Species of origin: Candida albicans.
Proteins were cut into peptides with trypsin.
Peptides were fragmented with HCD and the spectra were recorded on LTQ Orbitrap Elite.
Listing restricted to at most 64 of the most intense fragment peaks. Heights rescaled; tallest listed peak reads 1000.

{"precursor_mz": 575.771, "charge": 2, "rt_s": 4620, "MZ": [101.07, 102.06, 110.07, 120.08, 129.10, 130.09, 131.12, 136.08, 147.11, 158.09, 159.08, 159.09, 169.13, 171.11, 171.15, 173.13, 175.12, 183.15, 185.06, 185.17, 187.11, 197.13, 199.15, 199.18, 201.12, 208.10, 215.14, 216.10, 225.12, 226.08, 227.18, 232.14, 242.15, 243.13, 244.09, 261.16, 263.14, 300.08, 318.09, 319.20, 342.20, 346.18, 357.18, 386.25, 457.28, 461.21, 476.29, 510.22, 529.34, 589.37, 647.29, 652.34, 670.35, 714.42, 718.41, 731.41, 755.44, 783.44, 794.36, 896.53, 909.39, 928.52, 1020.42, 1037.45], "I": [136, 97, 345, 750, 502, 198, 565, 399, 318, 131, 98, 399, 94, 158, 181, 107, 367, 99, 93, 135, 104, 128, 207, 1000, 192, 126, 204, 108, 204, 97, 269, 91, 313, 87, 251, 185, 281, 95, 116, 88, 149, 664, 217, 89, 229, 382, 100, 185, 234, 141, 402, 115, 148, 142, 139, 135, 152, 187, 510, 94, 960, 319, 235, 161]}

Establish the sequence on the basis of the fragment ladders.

A neutral mass of 1149.527 Da follows from the precursor at m/z 575.771 with charge 2+.

y series, C-terminal residue first, counted from water plus a proton (19.018):
y1 175.12: +156.10 = R
y2 232.14: +57.02 = G
y3 346.18: +114.04 = N
y4 461.21: +115.03 = D
y5 647.29: +186.08 = W
y6 794.36: +147.07 = F
y7 909.39: +115.03 = D
y8 1037.45: +128.06 = Q
Mass difference, last y ion to MH+: 113.08 = L/I

b series from the N-terminal end, starting value H+ (1.007):
b2 242.15: +241.14 = a gap (could be L/I + Q, in either order)
b3 357.18: +115.03 = D

Matched to IQDFWDNGR, 1149.520 Da calc. Caveat: nothing in these steps tells L from I.

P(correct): 0.99
Labelled peaks: 101.07 (imm(Q)) | 120.08 (imm(F)) | 158.09 (y1-NH3) | 159.09 (imm(W)) | 175.12 (y1) | 225.12 (b2-NH3) | 232.14 (y2) | 242.15 (b2) | 346.18 (y3) | 357.18 (b3) | 461.21 (y4) | 510.22 (y8-H2O^2) | 647.29 (y5) | 794.36 (y6) | 909.39 (y7) | 1020.42 (y8-NH3) | 1037.45 (y8)